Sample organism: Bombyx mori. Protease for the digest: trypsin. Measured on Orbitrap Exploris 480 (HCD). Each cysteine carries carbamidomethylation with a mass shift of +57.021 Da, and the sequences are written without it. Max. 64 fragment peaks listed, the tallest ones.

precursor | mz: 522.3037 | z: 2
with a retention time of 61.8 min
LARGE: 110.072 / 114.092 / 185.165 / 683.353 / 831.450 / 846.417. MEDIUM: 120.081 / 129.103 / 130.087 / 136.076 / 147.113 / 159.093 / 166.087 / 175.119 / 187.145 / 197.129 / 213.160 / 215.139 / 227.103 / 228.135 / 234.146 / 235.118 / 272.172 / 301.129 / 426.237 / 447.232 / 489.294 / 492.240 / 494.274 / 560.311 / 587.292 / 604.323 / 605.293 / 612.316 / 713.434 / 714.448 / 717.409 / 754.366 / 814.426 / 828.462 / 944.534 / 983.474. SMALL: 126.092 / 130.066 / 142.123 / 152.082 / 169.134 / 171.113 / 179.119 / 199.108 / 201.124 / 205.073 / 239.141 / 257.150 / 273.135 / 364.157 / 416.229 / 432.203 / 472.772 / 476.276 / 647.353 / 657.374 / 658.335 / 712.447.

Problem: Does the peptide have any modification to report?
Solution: No.

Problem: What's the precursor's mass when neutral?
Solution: The m/z less the proton mass (1.00728), all multiplied by 2, is 1042.593 Da.

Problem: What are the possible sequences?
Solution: VLNLDKWR
Reliability: secure

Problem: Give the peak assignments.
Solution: {"y1": 175.12, "y3": 489.29, "y4": 604.32, "y5": 717.41, "y6": 831.45, "y6²⁺": 416.23, "y7": 944.53, "y7²⁺": 472.77, "b2": 213.16, "y4-NH3": 587.29, "y6-NH3": 814.43, "a2": 185.17, "immonium W": 159.09}

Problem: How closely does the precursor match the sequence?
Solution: We calculate m/z 522.3035, so the error is +0.5 ppm.